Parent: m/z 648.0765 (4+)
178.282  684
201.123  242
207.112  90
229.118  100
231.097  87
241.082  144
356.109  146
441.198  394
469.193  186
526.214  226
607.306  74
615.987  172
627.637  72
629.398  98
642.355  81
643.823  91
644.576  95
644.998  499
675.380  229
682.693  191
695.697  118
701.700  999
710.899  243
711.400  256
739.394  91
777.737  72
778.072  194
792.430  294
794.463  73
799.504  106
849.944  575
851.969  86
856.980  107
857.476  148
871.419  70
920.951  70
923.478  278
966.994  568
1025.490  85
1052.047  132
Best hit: EEDIGLSFDYATALFKDETIRR, probability 90%
Mods: none | Formula: C115H177N29O39 | Calculated monoisotopic mass: 2588.2758 Da | Cleavages seen: 10 of 21 | Protein: Surfactin synthase subunit 2 (srfAB, Q04747) | Location: 1429-1450 | Organism: Bacillus subtilis | Stretches of unproven order: T12-R22
Fragment ions: 201.123 is int. LS, 229.118 is int. DI, 231.097 is a2, 241.082 is b2-H2O, 356.109 is b3-H2O, 469.193 is b4-H2O, 526.214 is b5-H2O, 615.987 is y15+++, 643.823 is precursor-NH3++++, 644.998 is y16+++, 675.380 is y11++, 682.693 is y17+++, 701.700 is y18+++, 710.899 is y12++, 711.400 is y12++ iso1, 739.394 is y19+++, 777.737 is y20+++, 778.072 is y20+++ iso1, 792.430 is y13++, 849.944 is y14++, 923.478 is y15++, 966.994 is y16++, 1052.047 is y18++

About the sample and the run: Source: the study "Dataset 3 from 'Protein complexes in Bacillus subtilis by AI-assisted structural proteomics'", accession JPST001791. The sample was obtained from Bacillus subtilis subsp. subtilis str. 168. Sample conditions: strain: 168; material: cells, soluble proteome; treatment: in-cell crosslinking with DSSO; extract: crosslinked peptides enriched by cation exchange and size exclusion chromatography. The digestion used trypsin. The instrument in this experiment was Orbitrap Fusion Lumos.